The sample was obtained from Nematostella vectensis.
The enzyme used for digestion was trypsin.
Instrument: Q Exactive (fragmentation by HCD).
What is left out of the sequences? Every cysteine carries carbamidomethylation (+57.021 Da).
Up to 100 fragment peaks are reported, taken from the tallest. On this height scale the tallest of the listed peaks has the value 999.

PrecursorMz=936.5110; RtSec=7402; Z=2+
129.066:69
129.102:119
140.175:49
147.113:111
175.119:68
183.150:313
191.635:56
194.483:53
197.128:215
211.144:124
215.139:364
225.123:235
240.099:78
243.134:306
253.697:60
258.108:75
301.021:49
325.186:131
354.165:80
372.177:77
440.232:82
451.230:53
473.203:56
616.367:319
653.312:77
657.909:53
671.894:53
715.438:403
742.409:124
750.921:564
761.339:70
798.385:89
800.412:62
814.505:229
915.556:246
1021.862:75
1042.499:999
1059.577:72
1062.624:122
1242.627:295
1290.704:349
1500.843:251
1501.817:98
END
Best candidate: ELEPLNNFTVVGAEVLK (very high, 99%)
Elemental formula: C85H138N20O27
Theoretical neutral mass: 1871.0040 Da
Explained intensity: 64%
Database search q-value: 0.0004
Protein's organism: Nematostella vectensis
Peak labels: {"129.07": "int. GA", "129.10": "y1-H2O", "147.11": "y1", "183.15": "int. PL-CO", "211.14": "int. PL", "215.14": "a2", "225.12": "b2-H2O", "240.10": "int. GAE-H2O", "243.13": "b2", "258.11": "int. GAE", "325.19": "int. PLN", "354.17": "b3-H2O", "372.18": "b3", "616.37": "y6", "715.44": "y7", "742.41": "y14-NH3 2+", "750.92": "y14 2+", "814.51": "y8", "915.56": "y9", "1062.62": "y10", "1290.70": "y12", "1500.84": "y14"}